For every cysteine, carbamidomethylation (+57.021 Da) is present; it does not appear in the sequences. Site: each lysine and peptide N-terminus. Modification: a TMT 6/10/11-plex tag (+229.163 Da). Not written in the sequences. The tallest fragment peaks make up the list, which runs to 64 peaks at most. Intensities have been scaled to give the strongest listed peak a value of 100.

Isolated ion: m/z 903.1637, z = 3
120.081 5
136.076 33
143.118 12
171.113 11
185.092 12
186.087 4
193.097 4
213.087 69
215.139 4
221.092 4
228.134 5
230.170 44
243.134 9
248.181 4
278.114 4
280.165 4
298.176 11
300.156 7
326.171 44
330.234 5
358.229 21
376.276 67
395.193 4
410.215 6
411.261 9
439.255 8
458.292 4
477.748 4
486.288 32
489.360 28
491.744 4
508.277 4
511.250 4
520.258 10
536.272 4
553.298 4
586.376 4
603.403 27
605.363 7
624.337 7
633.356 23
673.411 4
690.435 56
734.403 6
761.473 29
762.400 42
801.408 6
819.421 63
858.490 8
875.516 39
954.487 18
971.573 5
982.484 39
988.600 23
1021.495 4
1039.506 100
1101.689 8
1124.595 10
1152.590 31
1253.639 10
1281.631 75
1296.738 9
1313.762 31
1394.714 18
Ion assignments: 376.276 y1 +K | 489.360 y2 +L | 603.403 y3 +N | 690.435 y4 +S | 761.473 y5 +A | 875.516 y6 +N | 988.600 y7 +L | 1101.689 y8 +I | 1313.762 y10 +PD | 358.229 b1 +Q | 486.288 b2 +Q | 633.356 b3 +F | 762.400 b4 +E | 819.421 b5 +G | 982.484 b6 +Y | 1039.506 b7 +G | 1152.590 b8 +L | 1281.631 b9 +E | 1394.714 b10 +I | 586.376 y3-17 | 673.411 y4-17 | 858.490 y6-17 | 971.573 y7-17 | 1296.738 y10-17 | 801.408 b5-18 | 1021.495 b7-18 | 330.234 a1 | 458.292 a2 | 605.363 a3 | 734.403 a4 | 954.487 a6 | 1124.595 a8 | 1253.639 a9 | 143.118 internal-GL-28 | 171.113 internal-GL | 185.092 internal-PD-28 | 186.087 internal-NA | 193.097 internal-GY-28 | 213.087 internal-PD | 215.139 internal-LE-28 | 221.092 internal-GY | 228.134 internal-LN | 243.134 internal-LE | 278.114 internal-GYG | 300.156 internal-GLE | 326.171 internal-IPD | 439.255 internal-IPDI | 553.298 internal-PDILN | 624.337 internal-PDILNA | 120.081 Imm-F | 136.076 Imm-Y | 230.170 whole tag
Proposed peptides: {"QQFEGYGLEIPDILNASNLK": "secure"}
Elemental formula: C117[13C]8H197N27[15N]2O37; Monoisotopic mass: 2706.4634 Da; Precursor mass error: +2.2 ppm; Explained intensity: 94%; Bond coverage: 18 of 19; Protein match: Translation machinery-associated protein 16 (TMA16, Q96EY4); Species: Homo sapiens

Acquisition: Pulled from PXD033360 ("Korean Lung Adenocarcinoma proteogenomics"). In terms of species, the sample is from Homo sapiens. Experimental condition: material: lung tissue; clinical group: never-smoker lung adenocarcinoma without EGFR or ALK alteration; extract: tryptic peptides, high-pH reversed-phase fraction, global proteome; fraction: 2. Digest: trypsin. Instrument: Q Exactive (fragmentation by HCD).